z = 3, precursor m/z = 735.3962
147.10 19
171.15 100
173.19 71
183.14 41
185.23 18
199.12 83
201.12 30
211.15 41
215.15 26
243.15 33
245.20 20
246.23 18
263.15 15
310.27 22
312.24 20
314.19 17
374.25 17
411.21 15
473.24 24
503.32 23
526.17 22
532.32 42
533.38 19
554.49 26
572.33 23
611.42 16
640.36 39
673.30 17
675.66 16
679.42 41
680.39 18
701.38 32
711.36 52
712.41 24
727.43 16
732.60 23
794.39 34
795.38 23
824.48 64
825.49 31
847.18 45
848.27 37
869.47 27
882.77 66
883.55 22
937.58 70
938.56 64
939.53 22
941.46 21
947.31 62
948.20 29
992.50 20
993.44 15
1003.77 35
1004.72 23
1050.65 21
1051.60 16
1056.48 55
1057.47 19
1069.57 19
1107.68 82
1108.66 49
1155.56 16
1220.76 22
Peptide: VVIEAC[+125.0477]DELGIILAHTNLR
Certainty: firm
Could also be: n/a
Molecular formula: C97H162N26O30S
Calculated mass: 2203.1671 Da
Explained intensity: 45%
Backbone bonds with an ion: 13 of 18
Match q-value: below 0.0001
Protein match: Bifunctional purine biosynthesis protein ATIC (ATIC, P31939)
Position in protein: 570-588
Organism: Homo sapiens
Order not shown by the fragments: C6-D7, T16-R19
Peak identities:
a2: 171.15
b2: 199.12
b3: 312.24
y4: 503.32
y9^2: 526.17
y10^2: 554.49
y5: 640.36
y12^2: 675.66
y6: 711.36
y7: 824.48
y7 M+1: 825.49
y14^2: 847.18
y15^2: 882.77
y8: 937.58
y16^2: 947.31
y17^2: 1003.77
y9: 1050.65
y9 M+1: 1051.60
y10: 1107.68
y10 M+1: 1108.66
y11: 1220.76

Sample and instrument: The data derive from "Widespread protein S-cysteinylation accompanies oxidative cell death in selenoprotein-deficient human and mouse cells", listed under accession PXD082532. Species listed for the study: Homo sapiens and Mus musculus. The digestion used trypsin. Measured on Orbitrap Fusion Lumos (HCD). Fragments were measured at unit resolution, so match them within 0.5 m/z.